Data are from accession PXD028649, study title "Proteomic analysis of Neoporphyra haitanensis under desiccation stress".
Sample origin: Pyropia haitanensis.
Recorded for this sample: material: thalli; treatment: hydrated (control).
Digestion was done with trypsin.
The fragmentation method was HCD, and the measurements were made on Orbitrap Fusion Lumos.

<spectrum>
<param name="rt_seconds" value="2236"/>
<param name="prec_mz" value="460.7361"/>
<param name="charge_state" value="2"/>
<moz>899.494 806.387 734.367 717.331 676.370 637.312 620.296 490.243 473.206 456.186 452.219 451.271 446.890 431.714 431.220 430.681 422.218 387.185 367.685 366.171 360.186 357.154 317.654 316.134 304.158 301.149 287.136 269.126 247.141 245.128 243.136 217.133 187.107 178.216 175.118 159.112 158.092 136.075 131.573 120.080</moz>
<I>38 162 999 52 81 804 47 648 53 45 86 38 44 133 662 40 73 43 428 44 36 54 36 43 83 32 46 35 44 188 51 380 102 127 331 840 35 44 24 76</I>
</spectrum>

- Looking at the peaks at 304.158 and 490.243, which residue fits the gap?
  The gap comes to 186.085. The residue that fits is tryptophan (W), residue mass 186.079.

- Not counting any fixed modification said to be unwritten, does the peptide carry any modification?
  None.

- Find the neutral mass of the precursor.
  919.458 Da, found by subtracting 1.00728 from the m/z and multiplying the difference by 2.

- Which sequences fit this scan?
  SVPFWER
Confidence: 0.99

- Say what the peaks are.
  imm. F 120.080, y1-NH3 158.092, a2 159.112, y1 175.118, b2 187.107, internal PF-CO 217.133, internal PF 245.128, y2-NH3 287.136, y2 304.158, y5²⁺ 367.685, precursor-NH3²⁺ 452.219, y3-NH3 473.206, y3 490.243, y4 637.312, y5-NH3 717.331, y5 734.367

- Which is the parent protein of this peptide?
  Uncharacterized protein (I4F81_011274, A0ACC3CG85, Pyropia yezoensis), residues 52 to 58.